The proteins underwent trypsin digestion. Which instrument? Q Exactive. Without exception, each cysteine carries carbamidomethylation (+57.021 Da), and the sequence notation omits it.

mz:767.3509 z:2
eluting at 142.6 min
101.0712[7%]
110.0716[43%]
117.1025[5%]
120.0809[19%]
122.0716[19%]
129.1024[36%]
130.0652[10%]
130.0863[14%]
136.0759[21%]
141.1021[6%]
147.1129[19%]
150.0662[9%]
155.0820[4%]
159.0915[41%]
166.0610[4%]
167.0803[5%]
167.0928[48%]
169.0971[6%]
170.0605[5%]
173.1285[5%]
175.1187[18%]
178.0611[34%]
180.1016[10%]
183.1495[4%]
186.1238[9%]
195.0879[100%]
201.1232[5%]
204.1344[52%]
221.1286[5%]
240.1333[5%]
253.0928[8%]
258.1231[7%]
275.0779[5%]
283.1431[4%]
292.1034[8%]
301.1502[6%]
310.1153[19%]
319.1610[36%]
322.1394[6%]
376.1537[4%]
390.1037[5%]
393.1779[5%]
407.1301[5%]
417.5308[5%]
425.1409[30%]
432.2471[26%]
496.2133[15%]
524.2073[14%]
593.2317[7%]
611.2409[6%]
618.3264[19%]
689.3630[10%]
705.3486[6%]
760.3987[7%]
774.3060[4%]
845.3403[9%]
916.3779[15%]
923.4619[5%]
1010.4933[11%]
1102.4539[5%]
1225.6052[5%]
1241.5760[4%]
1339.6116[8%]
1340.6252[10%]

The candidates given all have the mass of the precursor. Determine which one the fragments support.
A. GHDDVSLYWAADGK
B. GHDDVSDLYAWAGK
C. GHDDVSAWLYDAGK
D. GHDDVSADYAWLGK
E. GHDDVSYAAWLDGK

Answer: E
b and y ions matched in the spectrum: 11 for A, 10 for B, 10 for C, 10 for D and 19 for E.

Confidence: 99%
Ion assignments: 110.0716 [immonium H] | 129.1024 [y1-H2O+] | 130.0863 [y1-NH3+] | 136.0759 [immonium Y] | 147.1129 [y1+] | 159.0915 [immonium W] | 167.0928 [a2+] | 186.1238 [y2-H2O+] | 195.0879 [b2+] | 204.1344 [y2+] | 253.0928 [HD internal] | 258.1231 [AW internal] | 292.1034 [b3-H2O+] | 301.1502 [y3-H2O+] | 310.1153 [b3+] | 319.1610 [y3+] | 322.1394 [SYA internal] | 393.1779 [SYAA internal] | 407.1301 [b4-H2O+] | 425.1409 [b4+] | 432.2471 [y4+] | 496.2133 [a5+] | 524.2073 [b5+] | 593.2317 [b6-H2O+] | 611.2409 [b6+] | 618.3264 [y5+] | 689.3630 [y6+] | 760.3987 [y7+] | 774.3060 [b7+] | 845.3403 [b8+] | 916.3779 [b9+] | 923.4619 [y8+] | 1010.4933 [y9+] | 1102.4539 [b10+] | 1339.6116 [y12+] | 1340.6252 [y12+ isotope]